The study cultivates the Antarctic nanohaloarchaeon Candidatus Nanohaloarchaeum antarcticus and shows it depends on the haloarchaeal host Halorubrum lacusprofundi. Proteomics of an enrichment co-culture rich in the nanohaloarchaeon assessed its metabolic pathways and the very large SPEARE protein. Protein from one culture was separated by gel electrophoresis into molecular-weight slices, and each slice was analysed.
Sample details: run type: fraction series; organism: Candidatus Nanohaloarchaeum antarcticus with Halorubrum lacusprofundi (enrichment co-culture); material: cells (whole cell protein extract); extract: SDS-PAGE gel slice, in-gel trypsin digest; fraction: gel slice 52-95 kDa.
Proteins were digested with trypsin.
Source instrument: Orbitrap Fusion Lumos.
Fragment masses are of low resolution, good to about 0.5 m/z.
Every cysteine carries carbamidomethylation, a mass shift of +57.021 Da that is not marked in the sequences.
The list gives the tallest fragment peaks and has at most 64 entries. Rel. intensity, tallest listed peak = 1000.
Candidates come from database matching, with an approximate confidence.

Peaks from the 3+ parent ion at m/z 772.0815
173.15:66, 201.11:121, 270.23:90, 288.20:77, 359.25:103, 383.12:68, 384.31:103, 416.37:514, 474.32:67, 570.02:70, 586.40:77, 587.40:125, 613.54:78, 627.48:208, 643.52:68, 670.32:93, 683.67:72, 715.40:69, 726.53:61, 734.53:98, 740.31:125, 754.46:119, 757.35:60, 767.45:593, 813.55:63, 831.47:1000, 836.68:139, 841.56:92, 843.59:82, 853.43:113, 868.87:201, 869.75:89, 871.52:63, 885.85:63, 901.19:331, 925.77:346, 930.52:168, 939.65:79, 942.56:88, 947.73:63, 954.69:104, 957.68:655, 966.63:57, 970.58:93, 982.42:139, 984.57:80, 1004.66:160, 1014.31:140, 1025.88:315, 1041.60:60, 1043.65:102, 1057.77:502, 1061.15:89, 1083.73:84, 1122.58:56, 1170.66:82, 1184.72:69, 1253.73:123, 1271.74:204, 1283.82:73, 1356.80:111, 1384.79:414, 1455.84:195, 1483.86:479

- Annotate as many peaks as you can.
  359.25 (y3); 474.32 (y4); 587.40 (y5); 734.53 (y6); 831.47 (y7); 416.37 (y7++); 930.52 (y8); 1043.65 (y9); 715.40 (y12++); 836.68 (y14++); 901.19 (y15++); 957.68 (y16++); 1057.77 (y18++); 201.11 (b2); 643.52 (b6); 1041.60 (b9); 1170.66 (b10); 1271.74 (b11); 1384.79 (b12); 1483.86 (b13); 813.55 (y7-H2O); 754.46 (b7-H2O); 1253.73 (b11-H2O); 627.48 (b11-H2O++); 173.15 (a2); 270.23 (y2-H2O or b3-H2O); 1014.31 (y17++ or b18++)

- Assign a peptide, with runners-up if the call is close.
  1. AESILEELRETLVPM(ox)IDAIR (prob. 99%)

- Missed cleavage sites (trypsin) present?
  1, located after R9.

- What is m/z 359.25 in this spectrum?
  The peak at m/z 359.25 is assigned to y3, which represents the last 3 residues (AIR), charge 1+.